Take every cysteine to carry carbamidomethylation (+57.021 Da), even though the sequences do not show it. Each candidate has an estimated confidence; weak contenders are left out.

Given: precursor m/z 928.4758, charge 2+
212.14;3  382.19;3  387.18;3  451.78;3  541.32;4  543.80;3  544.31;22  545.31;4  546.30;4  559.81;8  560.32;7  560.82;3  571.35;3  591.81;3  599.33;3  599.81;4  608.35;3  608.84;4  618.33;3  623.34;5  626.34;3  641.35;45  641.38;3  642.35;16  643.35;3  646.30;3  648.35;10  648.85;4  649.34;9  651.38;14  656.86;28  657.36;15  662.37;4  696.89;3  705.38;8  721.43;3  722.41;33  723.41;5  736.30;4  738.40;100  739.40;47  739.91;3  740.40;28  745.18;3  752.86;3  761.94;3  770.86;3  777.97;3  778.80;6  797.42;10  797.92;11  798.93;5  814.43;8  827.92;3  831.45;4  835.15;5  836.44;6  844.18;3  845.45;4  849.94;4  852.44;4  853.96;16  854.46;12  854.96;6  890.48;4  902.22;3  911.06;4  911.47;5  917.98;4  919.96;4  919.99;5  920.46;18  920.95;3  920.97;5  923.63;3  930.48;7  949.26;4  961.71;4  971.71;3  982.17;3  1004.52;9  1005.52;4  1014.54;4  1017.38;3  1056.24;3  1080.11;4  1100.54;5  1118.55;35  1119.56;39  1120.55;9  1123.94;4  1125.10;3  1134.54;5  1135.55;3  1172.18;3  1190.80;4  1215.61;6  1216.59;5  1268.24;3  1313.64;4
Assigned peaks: y5 at 544.31, y6 at 641.35, y7 at 738.40, y8 at 852.44, y11 at 1134.54, b7 at 651.38, b8 at 722.41, b10 at 890.48, b11 at 1004.52, b12 at 1118.55, b12++ at 559.81, b13 at 1215.61, b14++ at 656.86, b17++ at 797.42, b18++ at 853.96, b3-H2O at 212.14, b8-NH3 at 705.38, b12-H2O at 1100.54, parent-NH3++ at 920.46, y5 isotope at 545.31, b8 isotope at 723.41, y7 isotope at 739.40, b11 isotope at 1005.52, y11 isotope at 1135.55, b13 isotope at 1216.59
Likeliest peptide: ASAPRPAAPANNPPPPSLM
Match confidence: 99%
Modified residues: none
Bonds covered: 9 of 18
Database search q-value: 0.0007
Source protein: Splicing factor 1 (SF1, Q15637)
Specificity: one end was not made by the enzyme
Stretches of unproven order: A1-A7, P9-A10, P15-S17

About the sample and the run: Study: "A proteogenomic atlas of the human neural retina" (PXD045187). The sample is from Homo sapiens. Sample conditions: material: neural retina; clinical group: healthy (no visual impairment). Proteins were cut into peptides with chymotrypsin. The mass spectrometer was timsTOF Pro 2. Fragment tolerance: 0.5 m/z.